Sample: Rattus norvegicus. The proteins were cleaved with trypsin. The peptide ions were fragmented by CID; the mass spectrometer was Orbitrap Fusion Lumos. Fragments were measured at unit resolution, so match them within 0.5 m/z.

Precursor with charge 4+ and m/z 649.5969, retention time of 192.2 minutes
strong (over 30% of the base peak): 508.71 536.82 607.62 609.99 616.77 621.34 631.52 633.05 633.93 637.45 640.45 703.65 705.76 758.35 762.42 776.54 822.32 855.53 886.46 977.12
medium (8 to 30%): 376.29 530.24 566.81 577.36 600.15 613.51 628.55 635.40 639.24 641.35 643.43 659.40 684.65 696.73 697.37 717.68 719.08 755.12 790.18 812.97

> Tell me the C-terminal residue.
The residue is leucine or isoleucine (L/I).

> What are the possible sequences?
[TMT6plex]-AQTLDQWLEQHK[TMT6plex]GDFAHL 99%

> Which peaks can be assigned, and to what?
{"y11+++ or y7++": 508.71, "b3": 530.24, "y8++": 577.36, "y13+++": 613.51, "b4": 643.43, "y6": 659.40, "y10++": 705.76, "b5": 758.35, "y11++": 762.42, "b16+++": 776.54, "b11++": 790.18, "b17+++": 822.32, "y12++": 855.53, "b6": 886.46, "y14++": 977.12}

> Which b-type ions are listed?
b3, b4, b5, b6, b11, b16 and b17.

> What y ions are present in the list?
y6, y8, y10, y11, y12, y13 and y14.

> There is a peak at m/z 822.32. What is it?
The signal at m/z 822.32 is annotated b17+++: the first 17 residues (AQTLDQWLEQHKGDFAH), charge 3+.